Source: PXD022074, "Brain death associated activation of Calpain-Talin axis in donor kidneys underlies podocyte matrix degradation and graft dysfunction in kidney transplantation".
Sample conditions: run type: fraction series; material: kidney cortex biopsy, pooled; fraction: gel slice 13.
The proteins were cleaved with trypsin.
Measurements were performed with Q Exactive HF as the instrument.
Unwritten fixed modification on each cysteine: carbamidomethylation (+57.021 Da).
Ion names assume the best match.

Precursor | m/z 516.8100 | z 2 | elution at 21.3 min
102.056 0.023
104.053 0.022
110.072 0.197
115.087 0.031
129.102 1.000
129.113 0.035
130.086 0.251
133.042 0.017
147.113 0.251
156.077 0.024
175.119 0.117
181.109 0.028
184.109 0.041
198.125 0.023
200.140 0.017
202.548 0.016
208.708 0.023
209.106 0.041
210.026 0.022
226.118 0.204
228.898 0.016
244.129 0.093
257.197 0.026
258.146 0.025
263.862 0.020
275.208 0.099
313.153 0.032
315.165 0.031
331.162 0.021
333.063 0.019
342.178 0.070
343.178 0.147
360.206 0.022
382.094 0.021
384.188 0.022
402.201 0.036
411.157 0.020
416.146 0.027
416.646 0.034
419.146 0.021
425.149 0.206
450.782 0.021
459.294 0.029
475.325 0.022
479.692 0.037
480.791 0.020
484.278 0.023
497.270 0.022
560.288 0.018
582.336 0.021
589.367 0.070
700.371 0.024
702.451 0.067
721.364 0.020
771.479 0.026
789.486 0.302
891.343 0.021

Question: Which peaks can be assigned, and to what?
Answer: 129.102 y1-18, 130.086 y1-17, 147.113 y1, 226.118 b2-18, 244.129 b2, 257.197 y2-18, 275.208 y2, 313.153 b3-18, 315.165 int(SIN), 331.162 b3, 402.201 int(SINS), 450.782 y8-17^2, 459.294 y8^2, 475.325 y4, 589.367 y5, 702.451 y6, 771.479 y7-18, 789.486 y7

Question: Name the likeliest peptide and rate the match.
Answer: DKSINSLKK [0.90]

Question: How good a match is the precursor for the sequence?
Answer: The error is +7.7 ppm relative to the theoretical m/z of 516.8060.